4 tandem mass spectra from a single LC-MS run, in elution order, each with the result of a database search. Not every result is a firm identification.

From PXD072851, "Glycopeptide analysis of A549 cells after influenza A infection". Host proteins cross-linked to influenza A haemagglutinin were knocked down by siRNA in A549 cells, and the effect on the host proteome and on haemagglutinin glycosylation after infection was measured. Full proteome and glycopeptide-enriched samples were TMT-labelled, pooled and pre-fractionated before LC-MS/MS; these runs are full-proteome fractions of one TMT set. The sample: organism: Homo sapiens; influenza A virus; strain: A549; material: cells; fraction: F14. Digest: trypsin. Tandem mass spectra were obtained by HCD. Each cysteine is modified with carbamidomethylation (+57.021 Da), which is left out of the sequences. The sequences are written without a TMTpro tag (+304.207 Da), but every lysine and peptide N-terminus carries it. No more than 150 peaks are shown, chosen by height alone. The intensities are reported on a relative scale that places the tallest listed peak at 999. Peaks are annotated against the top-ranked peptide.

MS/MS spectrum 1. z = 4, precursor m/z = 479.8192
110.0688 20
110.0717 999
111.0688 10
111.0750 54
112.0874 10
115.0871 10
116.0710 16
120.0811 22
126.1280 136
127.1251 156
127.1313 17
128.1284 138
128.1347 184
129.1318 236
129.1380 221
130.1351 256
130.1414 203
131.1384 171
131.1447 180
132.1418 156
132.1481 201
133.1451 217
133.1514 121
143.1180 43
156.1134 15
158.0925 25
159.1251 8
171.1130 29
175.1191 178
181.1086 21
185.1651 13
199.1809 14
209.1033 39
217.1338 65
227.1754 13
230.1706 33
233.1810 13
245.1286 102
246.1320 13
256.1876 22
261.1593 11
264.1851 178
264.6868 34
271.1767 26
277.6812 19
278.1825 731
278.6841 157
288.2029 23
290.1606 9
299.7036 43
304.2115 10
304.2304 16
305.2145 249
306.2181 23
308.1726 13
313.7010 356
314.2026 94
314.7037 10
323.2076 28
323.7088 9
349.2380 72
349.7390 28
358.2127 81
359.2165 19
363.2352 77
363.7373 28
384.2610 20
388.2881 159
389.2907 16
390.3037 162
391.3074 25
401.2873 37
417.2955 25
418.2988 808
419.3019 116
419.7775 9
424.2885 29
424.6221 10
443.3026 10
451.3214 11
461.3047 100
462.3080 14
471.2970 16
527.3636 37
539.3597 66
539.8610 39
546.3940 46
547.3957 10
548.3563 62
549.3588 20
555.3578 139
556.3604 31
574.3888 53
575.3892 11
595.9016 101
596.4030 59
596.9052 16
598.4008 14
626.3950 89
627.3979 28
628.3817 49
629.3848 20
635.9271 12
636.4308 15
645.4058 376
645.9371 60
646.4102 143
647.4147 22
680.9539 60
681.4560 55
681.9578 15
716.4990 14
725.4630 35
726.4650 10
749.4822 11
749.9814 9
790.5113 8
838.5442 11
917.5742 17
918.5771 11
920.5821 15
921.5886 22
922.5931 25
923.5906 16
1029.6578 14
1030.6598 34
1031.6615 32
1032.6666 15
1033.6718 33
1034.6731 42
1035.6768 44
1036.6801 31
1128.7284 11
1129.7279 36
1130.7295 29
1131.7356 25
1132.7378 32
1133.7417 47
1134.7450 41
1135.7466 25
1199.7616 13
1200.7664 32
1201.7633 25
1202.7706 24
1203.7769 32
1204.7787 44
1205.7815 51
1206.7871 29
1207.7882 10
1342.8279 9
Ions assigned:
110.07  immonium H
111.08  immonium H isotope
112.09  immonium R-NH3
120.08  immonium F
126.13  tag reporter
127.13  tag reporter
127.13  tag reporter
128.13  tag reporter
128.13  tag reporter
129.13  tag reporter
129.14  tag reporter
130.14  tag reporter
130.14  tag reporter
131.14  tag reporter
131.14  tag reporter
132.14  tag reporter
132.15  tag reporter
133.15  tag reporter
133.15  tag reporter
143.12  int. AV-CO
158.09  y(1)-NH3+
171.11  int. AV
175.12  y(1)+
181.11  int. HA-CO
199.18  int. LL-CO
209.10  int. HA
217.13  int. PF-CO
227.18  int. LL
245.13  int. PF
246.13  int. PF isotope
261.16  int. FL
271.18  y(2)-NH3+
278.18  b(2)++
278.68  b(2)++ isotope
288.20  y(2)+
305.21  whole tag
306.22  whole tag isotope
308.17  int. HAV
313.70  b(3)++
314.20  b(3)++ isotope
314.70  b(3)++ 2nd isotope
323.21  y(5)++
323.71  y(5)++ isotope
358.21  int. PFL
359.22  int. PFL isotope
363.24  b(4)++
363.74  b(4)++ isotope
384.26  y(3)-NH3+
390.30  a(1)+
391.31  a(1)+ isotope
401.29  y(3)+
418.30  b(1)+
419.30  b(1)+ isotope
419.78  b(5)++
424.29  b(6)+++
424.62  b(6)+++ isotope
471.30  int. PFLL
527.36  a(2)+
539.36  y(6)++
539.86  y(6)++ isotope
546.39  int. LK
547.40  int. LK isotope
548.36  y(4)+
549.36  y(4)+ isotope
555.36  b(2)+
556.36  b(2)+ isotope
595.90  y(7)++
596.40  y(7)++ isotope
596.91  y(7)++ 2nd isotope
598.40  a(3)+
626.40  b(3)+
627.40  b(3)+ isotope
628.38  y(5)-NH3+
629.38  y(5)-NH3+ isotope
635.93  b(6)++
636.43  b(6)++ isotope
645.41  y(5)+
646.41  y(5)+ isotope
647.41  y(5)+ 2nd isotope
680.95  y(9)++
681.46  y(9)++ isotope
681.96  y(9)++ 2nd isotope
716.50  int. AVLK
725.46  b(4)+
726.47  b(4)+ isotope
749.48  y(10)++
749.98  y(10)++ isotope
790.51  int. LKPF
838.54  b(5)+
Sequence: LHAVLKPFLLR isolated at M+1
Match probability: 99%
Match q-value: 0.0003

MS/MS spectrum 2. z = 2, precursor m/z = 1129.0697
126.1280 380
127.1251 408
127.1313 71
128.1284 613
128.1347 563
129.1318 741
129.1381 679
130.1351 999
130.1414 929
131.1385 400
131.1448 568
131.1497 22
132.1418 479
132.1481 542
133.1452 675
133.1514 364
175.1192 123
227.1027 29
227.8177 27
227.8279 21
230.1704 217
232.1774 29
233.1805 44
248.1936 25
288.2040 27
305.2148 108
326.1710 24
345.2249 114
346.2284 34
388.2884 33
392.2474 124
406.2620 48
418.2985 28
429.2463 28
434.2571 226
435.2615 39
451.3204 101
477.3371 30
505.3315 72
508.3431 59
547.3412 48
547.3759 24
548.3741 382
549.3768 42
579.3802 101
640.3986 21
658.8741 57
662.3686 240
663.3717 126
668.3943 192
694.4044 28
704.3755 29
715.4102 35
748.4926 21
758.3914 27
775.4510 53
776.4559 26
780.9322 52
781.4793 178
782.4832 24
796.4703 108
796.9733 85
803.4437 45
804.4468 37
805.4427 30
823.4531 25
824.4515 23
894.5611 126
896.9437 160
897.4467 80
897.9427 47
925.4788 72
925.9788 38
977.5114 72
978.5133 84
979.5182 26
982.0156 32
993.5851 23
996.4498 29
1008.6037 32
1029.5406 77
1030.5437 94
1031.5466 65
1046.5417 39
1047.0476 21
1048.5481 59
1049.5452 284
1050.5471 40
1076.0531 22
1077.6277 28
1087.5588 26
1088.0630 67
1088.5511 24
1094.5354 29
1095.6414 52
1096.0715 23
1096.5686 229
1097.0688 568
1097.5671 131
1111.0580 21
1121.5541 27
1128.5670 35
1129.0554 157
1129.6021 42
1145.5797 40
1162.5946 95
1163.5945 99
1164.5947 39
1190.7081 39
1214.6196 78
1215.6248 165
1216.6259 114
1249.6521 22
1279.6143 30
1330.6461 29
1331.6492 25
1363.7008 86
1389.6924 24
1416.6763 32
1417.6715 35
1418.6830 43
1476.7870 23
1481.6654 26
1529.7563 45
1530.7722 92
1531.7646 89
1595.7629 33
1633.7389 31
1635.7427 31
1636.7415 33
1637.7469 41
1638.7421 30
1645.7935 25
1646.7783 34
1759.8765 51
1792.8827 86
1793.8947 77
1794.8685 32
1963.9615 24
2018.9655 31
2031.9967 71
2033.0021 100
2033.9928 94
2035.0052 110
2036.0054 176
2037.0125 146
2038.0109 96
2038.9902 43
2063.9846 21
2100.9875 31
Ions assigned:
126.13  tag reporter
127.13  tag reporter
127.13  tag reporter
128.13  tag reporter
128.13  tag reporter
129.13  tag reporter
129.14  tag reporter
130.14  tag reporter
130.14  tag reporter
131.14  tag reporter
131.14  tag reporter
131.15  tag reporter
132.14  tag reporter
132.15  tag reporter
133.15  tag reporter
133.15  tag reporter
175.12  y(1)+
288.20  y(2)+
305.21  whole tag
406.26  a(1)+
434.26  b(1)+
435.26  b(1)+ isotope
547.34  b(2)+
662.37  b(3)+
663.37  b(3)+ isotope
704.38  y(6)-CH4SO+
775.45  b(4)+
776.46  b(4)+ isotope
803.44  y(7)-CH4SO+
804.45  y(7)-CH4SO+ isotope
977.51  b(6)+
978.51  b(6)+ isotope
979.52  b(6)+ 2nd isotope
1029.54  y(9)-CH4SO+
1030.54  b(7)-H2O+
1031.55  b(7)-H2O+ isotope
1048.55  b(7)+
1049.55  b(7)+ isotope
1050.55  b(7)+ 2nd isotope
1096.07  parent-CH4SO++
1096.57  parent-CH4SO++ isotope
1097.07  parent-CH4SO++ 2nd isotope
1097.57  parent-CH4SO++ 3rd isotope
1162.59  b(8)+
1163.59  b(8)+ isotope
1164.59  b(8)+ 2nd isotope
1214.62  y(11)-CH4SO+
1215.62  y(11)-CH4SO+ isotope
1216.63  y(11)-CH4SO+ 2nd isotope
1416.68  y(13)-CH4SO+
1417.67  y(13)-CH4SO+ isotope
1418.68  y(13)-CH4SO+ 2nd isotope
1529.76  y(14)-CH4SO+
1530.77  y(14)-CH4SO+ isotope
1531.76  y(14)-CH4SO+ 2nd isotope
2063.98  b(16)-NH3+
Sequence: ELDLSDANPEVTMTM(+15.99)LR isolated at M+2
Match probability: 45%
Other candidates: ELDLSDANPEVTM(+15.99)TMLR isolated at M+2 (35%); ELDLSDAN(+0.98)PEVTM(+15.99)TMLR isolated at M+1 (15%)

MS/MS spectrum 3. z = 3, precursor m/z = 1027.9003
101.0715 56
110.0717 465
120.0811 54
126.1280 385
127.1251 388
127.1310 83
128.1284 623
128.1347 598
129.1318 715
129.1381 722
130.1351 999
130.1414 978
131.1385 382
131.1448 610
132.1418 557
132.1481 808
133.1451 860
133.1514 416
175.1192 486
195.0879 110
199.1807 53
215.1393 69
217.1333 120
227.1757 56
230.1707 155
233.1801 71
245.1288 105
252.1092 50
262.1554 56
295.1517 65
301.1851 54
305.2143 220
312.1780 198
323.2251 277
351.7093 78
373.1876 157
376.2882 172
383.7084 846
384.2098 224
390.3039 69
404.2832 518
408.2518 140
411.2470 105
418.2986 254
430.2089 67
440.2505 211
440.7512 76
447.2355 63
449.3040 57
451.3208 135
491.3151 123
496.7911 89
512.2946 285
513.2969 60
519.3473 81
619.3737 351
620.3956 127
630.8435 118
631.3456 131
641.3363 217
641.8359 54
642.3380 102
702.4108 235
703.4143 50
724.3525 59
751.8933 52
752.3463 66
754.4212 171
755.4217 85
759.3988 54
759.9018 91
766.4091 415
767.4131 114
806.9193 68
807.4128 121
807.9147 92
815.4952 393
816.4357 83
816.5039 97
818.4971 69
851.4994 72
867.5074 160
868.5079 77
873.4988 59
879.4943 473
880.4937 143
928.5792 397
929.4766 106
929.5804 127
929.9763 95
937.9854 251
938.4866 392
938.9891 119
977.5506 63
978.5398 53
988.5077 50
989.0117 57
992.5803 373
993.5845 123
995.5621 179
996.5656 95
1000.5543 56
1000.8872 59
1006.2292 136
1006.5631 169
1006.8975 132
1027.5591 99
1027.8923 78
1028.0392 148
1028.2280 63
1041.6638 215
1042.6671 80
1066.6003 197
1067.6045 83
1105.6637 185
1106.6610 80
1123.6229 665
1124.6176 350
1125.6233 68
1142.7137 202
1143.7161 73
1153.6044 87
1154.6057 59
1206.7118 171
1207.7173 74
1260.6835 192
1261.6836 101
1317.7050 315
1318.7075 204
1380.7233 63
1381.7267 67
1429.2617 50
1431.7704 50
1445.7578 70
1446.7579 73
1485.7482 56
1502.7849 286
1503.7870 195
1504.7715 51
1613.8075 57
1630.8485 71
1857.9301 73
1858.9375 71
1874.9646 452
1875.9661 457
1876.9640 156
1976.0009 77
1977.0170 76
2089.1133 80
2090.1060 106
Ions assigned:
101.07  immonium Q
110.07  immonium H
120.08  immonium F
126.13  tag reporter
127.13  tag reporter
127.13  tag reporter
128.13  tag reporter
128.13  tag reporter
129.13  tag reporter
129.14  tag reporter
130.14  tag reporter
130.14  tag reporter
131.14  tag reporter
131.14  tag reporter
132.14  tag reporter
132.15  tag reporter
133.15  tag reporter
133.15  tag reporter
175.12  y(1)+
195.09  int. GH
199.18  int. LI-CO
215.14  int. LT
217.13  int. PF-CO
227.18  int. LI
245.13  int. PF
252.11  int. GHG
295.15  y(2)-NH3+
305.21  whole tag
312.18  y(2)+
373.19  int. PFQ
376.29  a(1)+
404.28  b(1)+
411.25  y(3)+
430.21  int. PFQG
491.32  b(2)+
512.29  y(4)+
513.30  y(4)+ isotope
619.37  b(3)+
630.84  y(11)++
631.35  y(11)++ isotope
641.34  y(5)+
642.34  y(5)+ isotope
702.41  b(4)-CH4SO+
703.41  b(4)-CH4SO+ isotope
751.89  y(14)++
754.42  y(6)+
755.42  y(6)+ isotope
766.41  b(4)+
767.41  b(4)+ isotope
806.92  y(15)-H2O++
807.41  y(15)-NH3++
807.91  y(15)-NH3++ isotope
815.50  b(5)-CH4SO+
816.50  b(5)-CH4SO+ isotope
851.50  a(5)+
867.51  y(7)+
868.51  y(7)+ isotope
879.49  b(5)+
880.49  b(5)+ isotope
928.58  b(6)-CH4SO+
929.48  y(17)-NH3++
929.58  b(6)-CH4SO+ isotope
929.98  y(17)-NH3++ isotope
937.99  y(17)++
938.49  y(17)++ isotope
938.99  y(17)++ 2nd isotope
977.55  y(8)-H2O+
978.54  y(8)-NH3+
988.51  y(18)++
989.01  y(18)++ isotope
992.58  b(6)+
993.58  b(6)+ isotope
995.56  y(8)+
996.57  y(8)+ isotope
1006.23  parent-CH4SO+++
1006.56  parent-CH4SO+++ isotope
1006.90  parent-CH4SO+++ 2nd isotope
1027.56  parent+++
1027.89  parent+++ isotope
1028.23  parent+++ 2nd isotope
1041.66  b(7)-CH4SO+
1042.67  b(7)-CH4SO+ isotope
1066.60  y(9)+
1067.60  y(9)+ isotope
1105.66  b(7)+
1106.66  b(7)+ isotope
1123.62  y(10)+
1124.62  y(10)+ isotope
1125.62  y(10)+ 2nd isotope
1142.71  b(8)-CH4SO+
1143.72  b(8)-CH4SO+ isotope
1206.71  b(8)+
1207.72  b(8)+ isotope
1260.68  y(11)+
1261.68  y(11)+ isotope
1317.71  y(12)+
1318.71  y(12)+ isotope
1445.76  y(13)+
1446.76  y(13)+ isotope
1485.75  y(14)-NH3+
1502.78  y(14)+
1503.79  y(14)+ isotope
1613.81  y(15)-NH3+
1630.85  y(15)+
1857.93  y(17)-NH3+
1858.94  y(17)-NH3+ isotope
1874.96  y(17)+
1875.97  y(17)+ isotope
1876.96  y(17)+ 2nd isotope
1976.00  y(18)+
1977.02  y(18)+ isotope
2089.11  y(19)+
2090.11  y(19)+ isotope
Sequence: VSQM(+15.99)LILTPFQGQGHGAQLLETVHR isolated at M+1
Match probability: 99%
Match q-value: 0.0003

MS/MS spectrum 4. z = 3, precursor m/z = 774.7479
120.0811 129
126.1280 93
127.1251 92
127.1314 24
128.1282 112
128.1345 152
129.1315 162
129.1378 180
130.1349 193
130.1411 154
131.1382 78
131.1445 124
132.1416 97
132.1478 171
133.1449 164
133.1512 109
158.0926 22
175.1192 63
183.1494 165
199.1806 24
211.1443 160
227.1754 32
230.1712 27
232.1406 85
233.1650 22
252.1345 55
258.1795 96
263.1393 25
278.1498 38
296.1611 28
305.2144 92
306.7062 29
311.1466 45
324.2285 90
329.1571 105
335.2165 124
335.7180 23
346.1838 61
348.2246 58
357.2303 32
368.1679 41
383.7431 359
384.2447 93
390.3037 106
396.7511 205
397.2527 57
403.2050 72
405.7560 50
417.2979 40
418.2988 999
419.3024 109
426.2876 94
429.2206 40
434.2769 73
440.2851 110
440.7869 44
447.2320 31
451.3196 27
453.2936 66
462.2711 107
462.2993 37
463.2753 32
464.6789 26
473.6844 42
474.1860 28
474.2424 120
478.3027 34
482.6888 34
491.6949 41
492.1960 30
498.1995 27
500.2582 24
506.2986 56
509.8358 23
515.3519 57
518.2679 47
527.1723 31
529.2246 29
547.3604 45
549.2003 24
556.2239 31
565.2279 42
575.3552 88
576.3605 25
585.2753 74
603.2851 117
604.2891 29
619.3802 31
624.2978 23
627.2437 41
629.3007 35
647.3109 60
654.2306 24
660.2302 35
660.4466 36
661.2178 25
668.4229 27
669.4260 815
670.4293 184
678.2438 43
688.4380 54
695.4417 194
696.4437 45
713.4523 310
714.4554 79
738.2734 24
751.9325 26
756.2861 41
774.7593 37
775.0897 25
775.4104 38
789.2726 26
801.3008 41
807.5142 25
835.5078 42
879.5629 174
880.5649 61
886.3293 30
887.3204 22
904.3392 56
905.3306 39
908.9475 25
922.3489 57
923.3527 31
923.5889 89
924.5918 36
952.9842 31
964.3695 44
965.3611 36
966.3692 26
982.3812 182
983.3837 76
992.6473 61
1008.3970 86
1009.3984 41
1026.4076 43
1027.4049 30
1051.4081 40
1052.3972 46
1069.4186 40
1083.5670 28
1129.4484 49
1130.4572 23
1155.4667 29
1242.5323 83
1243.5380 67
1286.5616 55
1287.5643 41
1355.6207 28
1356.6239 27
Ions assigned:
120.08  immonium F
126.13  tag reporter
127.13  tag reporter
127.13  tag reporter
128.13  tag reporter
128.13  tag reporter
129.13  tag reporter
129.14  tag reporter
130.13  tag reporter
130.14  tag reporter
131.14  tag reporter
131.14  tag reporter
132.14  tag reporter
132.15  tag reporter
133.14  tag reporter
133.15  tag reporter
158.09  y(1)-NH3+
175.12  y(1)+
232.14  y(2)+
278.15  int. PPT-H2O
296.16  int. PPT
305.21  whole tag
324.23  int. PLL
329.16  y(3)-NH3+
346.18  y(3)+
390.30  a(1)+
418.30  b(1)+
419.30  b(1)+ isotope
429.22  y(4)-H2O+
447.23  y(4)+
500.26  y(5)-H2O+
506.30  int. PPTPL
515.35  b(2)+
518.27  y(5)+
527.17  int. FPE(+23.96)E
619.38  int. PPTPLL
629.30  y(6)-H2O+
647.31  y(6)+
695.44  b(4)-H2O+
696.44  b(4)-H2O+ isotope
713.45  b(4)+
714.46  b(4)+ isotope
923.59  b(6)+
924.59  b(6)+ isotope
1008.40  y(9)-H2O+
1009.40  y(9)-H2O+ isotope
1026.41  y(9)+
1027.40  y(9)+ isotope
1155.47  y(10)-H2O+
1286.56  y(11)+
1287.56  y(11)+ isotope
Sequence: LPPTPLLLFPEEEATNGR with an aluminium ion in place of three protons (+23.958 Da) (unlocalised)
Match probability: 90%